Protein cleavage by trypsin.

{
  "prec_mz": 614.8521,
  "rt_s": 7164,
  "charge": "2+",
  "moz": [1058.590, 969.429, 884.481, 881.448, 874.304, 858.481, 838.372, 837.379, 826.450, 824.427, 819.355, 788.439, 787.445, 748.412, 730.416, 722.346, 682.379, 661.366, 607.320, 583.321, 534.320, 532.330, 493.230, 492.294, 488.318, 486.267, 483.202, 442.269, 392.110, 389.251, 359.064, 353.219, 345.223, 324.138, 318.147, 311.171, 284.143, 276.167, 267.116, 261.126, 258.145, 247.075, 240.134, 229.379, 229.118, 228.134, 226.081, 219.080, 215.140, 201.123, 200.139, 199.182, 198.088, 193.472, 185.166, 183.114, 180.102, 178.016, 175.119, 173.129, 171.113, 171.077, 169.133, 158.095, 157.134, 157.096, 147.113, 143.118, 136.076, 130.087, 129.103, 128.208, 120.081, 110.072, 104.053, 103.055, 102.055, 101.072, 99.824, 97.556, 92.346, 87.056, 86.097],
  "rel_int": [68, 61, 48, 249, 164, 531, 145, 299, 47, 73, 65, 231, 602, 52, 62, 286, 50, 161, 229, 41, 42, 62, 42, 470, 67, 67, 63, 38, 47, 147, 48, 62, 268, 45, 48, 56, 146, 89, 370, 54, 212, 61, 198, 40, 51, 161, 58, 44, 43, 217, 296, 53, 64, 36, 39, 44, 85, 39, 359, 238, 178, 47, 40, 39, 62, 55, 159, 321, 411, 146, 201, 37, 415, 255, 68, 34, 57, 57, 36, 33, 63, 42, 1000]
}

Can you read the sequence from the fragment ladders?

The uncharged mass of the precursor at m/z 614.8521 (2+) is 1227.690 Da.

y ions: C-terminus first, starting mass water plus a proton (19.018):
y1 175.119: +156.101 = R
y2 276.167: +101.048 = T
y3 389.251: +113.084 = L/I
y4 488.318: +99.067 = V
y6 730.416: +242.098 = tentatively N + Q, order unknown
y7 787.445: +57.029 = G
y8 858.481: +71.036 = A
y10 1058.590: +200.109 = tentatively L/I + S, or T + V, order unknown
Gap between the last y ion and the whole peptide (MH+): 170.11 = tentatively A + V, or G + L/I, order unknown

b ladder as read from the N-terminus, with a proton (1.007) as the base:
b2 171.113: +170.106 = tentatively A + V, or G + L/I, order unknown
b3 258.145: +87.032 = S
b5 442.269: +184.124 = tentatively A + L/I, order unknown

b 258.145 plus y 858.481 differs from the neutral mass plus two protons by 113.08 = L/I

From these steps alone: (170.106 Da)SLAG(242.098 Da)VLTR. Any L could be I.

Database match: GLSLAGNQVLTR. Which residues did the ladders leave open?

170.106: GL, 170.106 by calculation
242.098: NQ, 242.102 by calculation
Peptide mass: 1227.694 Da (calculated).

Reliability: near certain
Labelled peaks:
m/z 86.10: imm. L/I
m/z 787.45: y7
m/z 858.48: y8
m/z 175.12: y1
m/z 143.12: a2
m/z 258.15: b3
m/z 240.13: b3-H2O
m/z 171.11: b2
m/z 389.25: y3
m/z 276.17: y2
m/z 1058.59: y10
m/z 488.32: y4
m/z 730.42: y6
m/z 353.22: b4-H2O
m/z 101.07: imm. Q
m/z 87.06: imm. N
m/z 158.10: y1-NH3
m/z 442.27: b5